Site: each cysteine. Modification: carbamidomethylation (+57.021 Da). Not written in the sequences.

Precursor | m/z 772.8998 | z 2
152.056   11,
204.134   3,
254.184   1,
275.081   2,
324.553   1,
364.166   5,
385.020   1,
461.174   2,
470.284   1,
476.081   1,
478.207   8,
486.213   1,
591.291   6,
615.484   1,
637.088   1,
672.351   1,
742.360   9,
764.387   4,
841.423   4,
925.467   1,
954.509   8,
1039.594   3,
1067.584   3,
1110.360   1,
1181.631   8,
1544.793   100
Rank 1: RIMPEDVIINCGK
How sure: 99%
Precursor mass error: -0.0 ppm
Matched intensity: 85%
Backbone bonds with an ion: 6 of 12
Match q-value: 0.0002
Taxon: Caenorhabditis elegans
Neutral mass: 1543.785 Da
Assigned peaks: {"1544.793": "p", "742.360": "b(6)", "1181.631": "b(10)", "478.207": "y(4)", "954.509": "b(8)", "591.291": "y(5)", "364.166": "y(3)", "764.387": "p-NH3++", "841.423": "b(7)", "204.134": "y(2)", "1039.594": "a(9)", "1067.584": "b(9)", "461.174": "y(4)-NH3"}

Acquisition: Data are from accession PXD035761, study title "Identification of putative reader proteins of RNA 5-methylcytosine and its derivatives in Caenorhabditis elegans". Organism of origin: Caenorhabditis elegans. The sample: material: whole worm lysate, RNA bait pulldown; time: gravid adult; medium: NGM plates with E. coli HB101. The digest was prepared with trypsin. The instrument was Q Exactive. Fragment m/z values are singly charged equivalents where a charge could be assigned, and as recorded otherwise.